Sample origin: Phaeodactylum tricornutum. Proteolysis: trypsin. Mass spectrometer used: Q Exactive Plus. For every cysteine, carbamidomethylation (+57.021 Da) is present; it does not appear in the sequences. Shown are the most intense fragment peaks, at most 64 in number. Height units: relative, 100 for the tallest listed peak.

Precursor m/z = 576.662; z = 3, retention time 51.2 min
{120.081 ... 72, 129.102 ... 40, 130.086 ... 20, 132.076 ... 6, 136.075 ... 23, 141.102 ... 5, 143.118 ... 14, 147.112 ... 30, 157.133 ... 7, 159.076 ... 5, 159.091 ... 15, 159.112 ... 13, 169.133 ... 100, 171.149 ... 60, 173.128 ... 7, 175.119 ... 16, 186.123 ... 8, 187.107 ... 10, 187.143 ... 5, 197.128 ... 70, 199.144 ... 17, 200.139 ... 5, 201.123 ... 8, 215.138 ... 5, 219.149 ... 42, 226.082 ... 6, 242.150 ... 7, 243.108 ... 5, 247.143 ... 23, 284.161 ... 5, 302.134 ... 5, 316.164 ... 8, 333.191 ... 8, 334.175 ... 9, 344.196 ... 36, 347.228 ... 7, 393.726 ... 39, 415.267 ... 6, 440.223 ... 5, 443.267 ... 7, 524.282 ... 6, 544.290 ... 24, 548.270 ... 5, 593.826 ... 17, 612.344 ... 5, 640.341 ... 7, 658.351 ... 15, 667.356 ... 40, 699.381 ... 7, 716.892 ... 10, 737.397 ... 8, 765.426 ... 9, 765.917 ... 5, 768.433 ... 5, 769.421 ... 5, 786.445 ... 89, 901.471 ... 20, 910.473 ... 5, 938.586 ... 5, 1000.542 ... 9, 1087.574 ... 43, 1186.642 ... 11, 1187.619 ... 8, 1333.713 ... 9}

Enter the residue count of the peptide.
Peptide length = 16 residues.

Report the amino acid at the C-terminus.
Lysine (K).

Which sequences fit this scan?
VVPVFVSVDPARDSLK (99%)

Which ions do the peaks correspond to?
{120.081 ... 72 immonium F, 129.102 ... 40 y1-H2O+, 130.086 ... 20 y1-NH3+, 132.076 ... 6 ?, 136.075 ... 23 ?, 141.102 ... 5 ?, 143.118 ... 14 ?, 147.112 ... 30 y1+, 157.133 ... 7 ?, 159.076 ... 5 ?, 159.091 ... 15 ?, 159.112 ... 13 int(VS-CO), 169.133 ... 100 int(VP-CO), 171.149 ... 60 a2+, 173.128 ... 7 int(SL-CO), 175.119 ... 16 ?, 186.123 ... 8 ?, 187.107 ... 10 int(VS), 187.143 ... 5 ?, 197.128 ... 70 int(VP), 199.144 ... 17 b2+, 200.139 ... 5 ?, 201.123 ... 8 int(SL), 215.138 ... 5 ?, 219.149 ... 42 int(VF-CO), 226.082 ... 6 ?, 242.150 ... 7 ?, 243.108 ... 5 ?, 247.143 ... 23 int(VF), 284.161 ... 5 ?, 302.134 ... 5 int(SVD), 316.164 ... 8 int(FVS-H2O), 333.191 ... 8 ?, 334.175 ... 9 int(FVS), 344.196 ... 36 int(PVF), 347.228 ... 7 y3+, 393.726 ... 39 y7++, 415.267 ... 6 ?, 440.223 ... 5 int(DPAR), 443.267 ... 7 int(VPVF), 524.282 ... 6 ?, 544.290 ... 24 y10++, 548.270 ... 5 ?, 593.826 ... 17 y11++, 612.344 ... 5 ?, 640.341 ... 7 int(PARDSL), 658.351 ... 15 y12-H2O++, 667.356 ... 40 y12++, 699.381 ... 7 ?, 716.892 ... 10 y13++, 737.397 ... 8 ?, 765.426 ... 9 y14++, 765.917 ... 5 ?, 768.433 ... 5 y7-H2O+, 769.421 ... 5 y7-NH3+, 786.445 ... 89 y7+, 901.471 ... 20 y8+, 910.473 ... 5 ?, 938.586 ... 5 ?, 1000.542 ... 9 y9+, 1087.574 ... 43 y10+, 1186.642 ... 11 y11+, 1187.619 ... 8 ?, 1333.713 ... 9 y12+}

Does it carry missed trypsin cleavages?
1 altogether: after R12.

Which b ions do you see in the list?
b2.

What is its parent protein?
Thioredoxin domain-containing protein (PTTT1_LOCUS21032, A0A8J9SL63), residues 67 to 82.

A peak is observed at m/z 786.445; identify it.
m/z 786.445 is assigned as y7+, that is, the last 7 residues (PARDSLK), charge 1+.